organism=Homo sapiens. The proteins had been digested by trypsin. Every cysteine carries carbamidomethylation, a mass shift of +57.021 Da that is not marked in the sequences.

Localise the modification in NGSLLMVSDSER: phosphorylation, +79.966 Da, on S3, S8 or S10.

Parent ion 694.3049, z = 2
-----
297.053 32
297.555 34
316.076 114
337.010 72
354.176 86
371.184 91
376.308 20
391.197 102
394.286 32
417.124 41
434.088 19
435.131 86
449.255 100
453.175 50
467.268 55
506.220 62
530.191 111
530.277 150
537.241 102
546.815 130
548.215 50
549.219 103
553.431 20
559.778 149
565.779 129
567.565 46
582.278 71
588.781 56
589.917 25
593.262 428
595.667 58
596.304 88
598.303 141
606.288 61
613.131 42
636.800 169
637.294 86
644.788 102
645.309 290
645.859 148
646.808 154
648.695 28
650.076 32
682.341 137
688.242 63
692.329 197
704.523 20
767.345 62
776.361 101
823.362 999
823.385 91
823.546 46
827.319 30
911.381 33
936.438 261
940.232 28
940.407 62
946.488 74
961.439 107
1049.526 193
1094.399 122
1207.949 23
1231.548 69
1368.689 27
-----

Checked against y5 at 593.262, y7 at 823.362 and y8 at 936.438: S3 fits, no fit for S8. y5 at 593.262, y7 at 823.362 and y8 at 936.438 can be explained by S3 but not by S10. The site turns out to be S3: NGS[Phospho]LLMVSDSER.

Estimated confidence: 0.99
Matched peaks: 391.197 = y3 +SER, 506.220 = y4 +D, 593.262 = y5 +S, 692.329 = y6 +V, 823.362 = y7 +M, 936.438 = y8 +L, 1049.526 = y9 +L, 559.778 = y10-H3PO4^2, 354.176 = b4-H3PO4, 435.131 = b4-NH3, 467.268 = b5-H3PO4, 548.215 = b5-NH3, 598.303 = b6-H3PO4, 645.309 = parent-H3PO4^2